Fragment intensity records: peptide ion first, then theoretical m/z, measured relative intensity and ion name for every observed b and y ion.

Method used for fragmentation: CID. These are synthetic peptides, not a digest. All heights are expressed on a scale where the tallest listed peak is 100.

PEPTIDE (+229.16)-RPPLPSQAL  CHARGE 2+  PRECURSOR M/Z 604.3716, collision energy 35
203.139,2.0 y2
331.198,2.0 y3
347.234,4.0 b4++
386.271,25.0 b1
395.760,7.0 b5++
439.276,13.0 b6++
483.324,1.0 b2
503.306,100.0 b7++
515.282,24.0 y5
538.824,54.0 b8++
580.377,3.0 b3
628.366,1.0 y6
693.461,35.0 b4
725.419,1.0 y7
822.472,42.0 y8
877.546,6.0 b6
1005.604,7.0 b7
1076.641,2.0 b8

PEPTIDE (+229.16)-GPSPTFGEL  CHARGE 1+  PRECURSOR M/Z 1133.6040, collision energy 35
465.234,1.0 y4
471.276,25.0 b3
568.329,1.0 b4
663.335,18.0 y6
669.377,22.0 b5
750.367,1.0 y7
816.445,38.0 b6
847.420,16.0 y8
873.467,26.0 b7
1002.509,100.0 b8

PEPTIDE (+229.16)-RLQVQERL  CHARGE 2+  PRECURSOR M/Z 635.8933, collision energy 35
288.203,12.0 y2
386.271,8.0 b1
386.719,2.0 y6++
417.246,1.0 y3
427.774,3.0 b5++
492.295,6.0 b6++
499.355,2.0 b2
545.304,2.0 y4
570.346,100.0 b7++
644.373,2.0 y5
726.482,3.0 b4
772.431,6.0 y6
854.541,4.0 b5
885.515,19.0 y7
983.584,26.0 b6

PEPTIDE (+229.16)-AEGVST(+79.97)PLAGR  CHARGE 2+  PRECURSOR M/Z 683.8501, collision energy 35
232.140,2.0 y2
301.207,1.0 b1
303.178,4.0 y3
430.250,6.0 b2
487.271,2.0 b3
513.314,100.0 y5
586.340,7.0 b4
673.372,3.0 b5
781.360,2.0 y7
854.386,1.0 b6
937.450,4.0 y9
1064.523,4.0 b8
1135.560,4.0 b9
1192.581,1.0 b10

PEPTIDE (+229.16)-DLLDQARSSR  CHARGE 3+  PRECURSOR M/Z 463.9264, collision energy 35
175.119,3.0 y1
262.151,1.0 y2
288.664,2.0 y5++
345.197,14.0 b1
349.183,6.0 y3
352.694,100.0 y6++
410.207,1.0 y7++
521.298,2.0 b7++
523.291,18.0 y9++
571.365,12.0 b3
608.330,7.0 b9++
686.392,63.0 b4
814.451,2.0 b5

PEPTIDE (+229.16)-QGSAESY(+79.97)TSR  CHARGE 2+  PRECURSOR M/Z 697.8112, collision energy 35
262.151,15.0 y2
347.134,1.0 y5++
358.229,70.0 b1
363.199,15.0 y3
411.655,3.0 y6++
415.250,28.0 b2
447.174,8.0 y7++
490.690,5.0 y8++
502.282,54.0 b3
519.200,64.0 y9++
573.319,61.0 b4
606.228,29.0 y4
693.260,13.0 y5
702.362,42.0 b5
789.394,28.0 b6
822.303,12.0 y6
893.340,44.0 y7
980.372,35.0 y8
1032.424,16.0 b7
1037.394,100.0 y9
1133.471,17.0 b8
1220.503,47.0 b9

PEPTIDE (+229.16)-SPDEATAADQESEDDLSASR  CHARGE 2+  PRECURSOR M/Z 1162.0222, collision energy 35
414.255,1.0 b2
420.220,6.0 y4
529.282,51.0 b3
533.304,51.0 y5
648.331,44.0 y6
658.325,19.0 b4
711.803,1.0 y13++
729.362,11.0 b5
747.321,2.0 y14++
763.358,11.0 y7
830.409,11.0 b6
892.401,3.0 y8
901.446,16.0 b7
972.484,23.0 b8
979.433,25.0 y9
1003.925,6.0 y19++
1087.510,100.0 b9
1108.475,9.0 y10
1215.569,8.0 b10
1236.534,46.0 y11
1344.612,13.0 b11
1351.561,18.0 y12
1422.598,17.0 y13
1431.644,4.0 b12
1493.635,11.0 y14
1560.686,5.0 b13
1594.683,13.0 y15
1665.720,17.0 y16
1675.713,29.0 b14
1790.740,28.0 b15
1794.762,27.0 y17
1903.824,3.0 b16
1909.789,2.0 y18

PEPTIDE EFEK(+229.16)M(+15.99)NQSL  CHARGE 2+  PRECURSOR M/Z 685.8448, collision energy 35
219.134,3.6 y2
277.118,3.6 b2
347.193,3.6 y3
406.161,3.6 b3
455.731,1.8 b5++
461.235,12.5 y4
483.268,8.9 y6++
512.752,23.2 b6++
547.789,25.0 y7++
576.781,100.0 b7++
608.271,23.2 y5
620.297,94.6 b8++
621.323,46.4 y8++
763.419,16.1 b4
910.454,19.6 b5
965.529,17.9 y6
1024.497,12.5 b6
1094.571,3.6 y7
1152.556,1.8 b7

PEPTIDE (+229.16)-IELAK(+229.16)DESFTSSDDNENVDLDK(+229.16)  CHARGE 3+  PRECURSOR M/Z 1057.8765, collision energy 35
343.254,7.2 b1
376.276,61.4 y1
472.297,19.3 b2
491.303,14.5 y2
507.342,10.8 b5++
564.855,100.0 b6++
585.381,9.6 b3
604.387,63.9 y3
629.376,27.7 b7++
656.418,8.4 b4
672.892,22.9 b8++
719.414,49.4 y4
746.427,22.9 b9++
746.852,6.0 y11++
796.950,28.9 b10++
818.482,20.5 y5
840.892,14.5 y13++
883.982,12.0 b12++
914.426,7.2 y14++
932.525,50.6 y6
941.496,74.7 b13++
957.942,2.4 y15++
999.009,95.2 b14++
1013.676,10.8 b5
1022.463,8.4 y16++
1061.568,6.0 y7
1120.552,37.4 b16++
1128.703,22.9 b6
1175.611,67.5 y8
1177.574,37.4 b17++
1227.108,36.1 b18++
1257.745,12.0 b7
1258.606,10.8 y18++
1284.621,78.3 b19++
1290.637,45.8 y9
1294.124,8.4 y19++
1341.163,26.5 b20++
1344.777,6.0 b8
1350.666,25.3 y20++
1398.677,66.3 b21++
1405.664,20.5 y10
1415.188,16.9 y21++
1491.846,14.5 b9
1492.696,21.7 y11
1579.729,16.9 y12
1592.894,6.0 b10
1679.926,3.6 b11
1680.776,13.3 y13
1766.958,1.2 b12
1827.845,4.8 y14
1881.985,3.6 b13
1914.877,7.2 y15
1997.012,4.8 b14

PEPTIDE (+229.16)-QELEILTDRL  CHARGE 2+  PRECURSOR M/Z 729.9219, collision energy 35
288.203,58.8 y2
358.229,29.4 b1
487.271,76.5 b2
504.278,11.8 y4
600.355,64.7 b3
617.362,47.1 y5
664.375,88.2 b9++
842.482,76.5 b5
859.488,23.5 y7
955.566,52.9 b6
972.572,47.1 y8
1056.614,11.8 b7
1101.615,29.4 y9
1171.641,100.0 b8